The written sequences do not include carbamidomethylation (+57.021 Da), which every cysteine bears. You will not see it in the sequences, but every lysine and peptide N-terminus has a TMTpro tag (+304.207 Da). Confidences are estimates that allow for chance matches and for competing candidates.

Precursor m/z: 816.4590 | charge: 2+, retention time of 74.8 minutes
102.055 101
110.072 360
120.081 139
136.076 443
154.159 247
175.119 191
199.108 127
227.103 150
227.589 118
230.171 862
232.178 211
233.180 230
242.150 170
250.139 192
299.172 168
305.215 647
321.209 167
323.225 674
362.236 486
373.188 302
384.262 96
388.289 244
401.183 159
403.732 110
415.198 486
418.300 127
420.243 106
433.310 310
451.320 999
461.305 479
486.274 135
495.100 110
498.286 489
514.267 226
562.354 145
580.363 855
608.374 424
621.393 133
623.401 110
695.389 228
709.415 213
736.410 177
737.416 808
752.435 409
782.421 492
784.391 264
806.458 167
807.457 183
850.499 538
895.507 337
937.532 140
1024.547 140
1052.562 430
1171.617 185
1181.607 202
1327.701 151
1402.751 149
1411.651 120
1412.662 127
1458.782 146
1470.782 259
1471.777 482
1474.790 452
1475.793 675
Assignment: GVFELSDEK [50%] or GVFEISDEK [50%]
Precursor neutral mass: 1630.903 Da
Interpreted peaks for the first candidate:
  451.32 y1
  580.36 y2
  695.39 y3
  782.42 y4
  895.51 y5
  1024.55 y6
  1171.62 y7
  362.24 b1
  461.31 b2
  608.37 b3
  737.42 b4
  850.50 b5
  937.53 b6
  1052.56 b7
  1181.61 b8
  562.35 y2-18
  433.31 a2
  807.46 precursor-18^2+
  102.06 immonium E
  120.08 immonium F
  305.22 tag ion

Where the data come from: The sample: organism: Homo sapiens; influenza A virus; strain: A549; material: cells; fraction: F14. Proteins were proteolysed with trypsin. Fragmentation type: HCD.